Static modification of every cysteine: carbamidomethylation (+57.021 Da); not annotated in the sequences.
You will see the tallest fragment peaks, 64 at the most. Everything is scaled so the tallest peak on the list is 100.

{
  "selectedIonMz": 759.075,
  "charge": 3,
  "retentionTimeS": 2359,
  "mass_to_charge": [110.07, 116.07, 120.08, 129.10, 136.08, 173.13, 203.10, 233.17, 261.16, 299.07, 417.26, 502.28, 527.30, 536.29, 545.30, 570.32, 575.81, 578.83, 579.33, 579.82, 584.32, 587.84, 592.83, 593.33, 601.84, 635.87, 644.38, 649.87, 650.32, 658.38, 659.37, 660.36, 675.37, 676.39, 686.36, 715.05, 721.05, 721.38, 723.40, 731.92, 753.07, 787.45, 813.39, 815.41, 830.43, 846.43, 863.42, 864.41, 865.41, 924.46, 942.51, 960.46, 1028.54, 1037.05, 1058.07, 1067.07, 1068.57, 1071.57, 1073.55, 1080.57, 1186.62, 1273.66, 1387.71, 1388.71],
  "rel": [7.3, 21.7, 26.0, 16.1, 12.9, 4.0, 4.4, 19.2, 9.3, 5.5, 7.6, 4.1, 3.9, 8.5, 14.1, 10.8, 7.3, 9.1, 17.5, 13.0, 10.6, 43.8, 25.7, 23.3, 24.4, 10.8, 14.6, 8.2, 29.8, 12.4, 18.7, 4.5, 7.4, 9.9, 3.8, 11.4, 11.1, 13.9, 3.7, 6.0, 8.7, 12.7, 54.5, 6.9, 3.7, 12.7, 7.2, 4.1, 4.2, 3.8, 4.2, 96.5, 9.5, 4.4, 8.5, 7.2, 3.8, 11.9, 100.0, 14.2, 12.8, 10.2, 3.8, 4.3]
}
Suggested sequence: FIRQNKTNSILFYGRFSSP, secure, 99%
Modifications: none
Chemical formula: C105H159N29O28
Monoisotopic mass: 2274.1909 Da
Backbone bonds with an ion: 13 of 18
Measured neutral mass: 2274.203 Da
Order not fixed by the main ion series: F1-I2, Q4-N5, G14-S17
Peak assignments: y1 (116.07) | y2 (203.10) | y6 (650.32) | y7 (813.39) | y8 (960.46) | y9 (1073.55) | y10 (1186.62) | y11 (1273.66) | y12 (1387.71) | b2 (261.16) | b3 (417.26) | b5 (659.37) | b6 (787.45) | b9(2+) (545.30) | b10(2+) (601.84) | b11(2+) (658.38) | b12(2+) (731.92) | b17(2+) (1037.05) | b18(2+) (1080.57) | b4-H2O (527.30) | b9-H2O (1071.57) | b9-H2O(2+) (536.29) | b10-H2O(2+) (592.83) | b10-NH3(2+) (593.33) | b11-NH3(2+) (649.87) | b12-NH3(2+) (723.40) | b17-NH3(2+) (1028.54) | a2 (233.17) | precursor-H2O(3+) (753.07) | F immonium (120.08) | Y immonium (136.08) | y12+i (1388.71)

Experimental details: Source organism: Homo sapiens. For these spectra the fragmentation method was HCD.